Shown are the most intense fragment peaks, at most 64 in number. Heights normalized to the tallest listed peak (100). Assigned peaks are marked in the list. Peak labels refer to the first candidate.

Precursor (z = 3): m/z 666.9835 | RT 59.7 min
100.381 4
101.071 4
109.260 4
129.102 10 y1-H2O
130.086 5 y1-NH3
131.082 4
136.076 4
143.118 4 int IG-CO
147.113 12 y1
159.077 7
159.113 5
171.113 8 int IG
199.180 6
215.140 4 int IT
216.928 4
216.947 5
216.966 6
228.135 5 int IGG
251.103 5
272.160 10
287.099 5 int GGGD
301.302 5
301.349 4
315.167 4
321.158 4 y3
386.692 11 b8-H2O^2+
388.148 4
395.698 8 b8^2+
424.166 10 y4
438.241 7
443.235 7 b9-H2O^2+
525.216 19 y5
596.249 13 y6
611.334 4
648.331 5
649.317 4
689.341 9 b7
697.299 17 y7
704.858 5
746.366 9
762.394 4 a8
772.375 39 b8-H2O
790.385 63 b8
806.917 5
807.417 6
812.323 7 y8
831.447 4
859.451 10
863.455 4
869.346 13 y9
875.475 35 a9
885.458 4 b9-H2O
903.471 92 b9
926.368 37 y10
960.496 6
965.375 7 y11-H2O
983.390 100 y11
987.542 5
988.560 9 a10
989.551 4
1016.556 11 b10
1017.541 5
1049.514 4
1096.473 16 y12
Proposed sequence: ATSRGCITIIGGGDTATCCAK
Assignment confidence: firm, 99%
Alternative assignments: none in contention
Molecular formula: C79H139N25O29S3
Mass error: -2.3 ppm
Cleavages seen: 13 of 20
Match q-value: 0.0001
Order not fixed by the main ion series: A1-I7, C19-A20

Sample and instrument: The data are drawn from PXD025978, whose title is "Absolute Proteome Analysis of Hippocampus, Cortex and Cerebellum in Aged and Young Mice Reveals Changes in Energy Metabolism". The origin of the sample is Mus musculus. The proteins underwent trypsin digestion. Note that the data were acquired on Q Exactive HF with HCD fragmentation.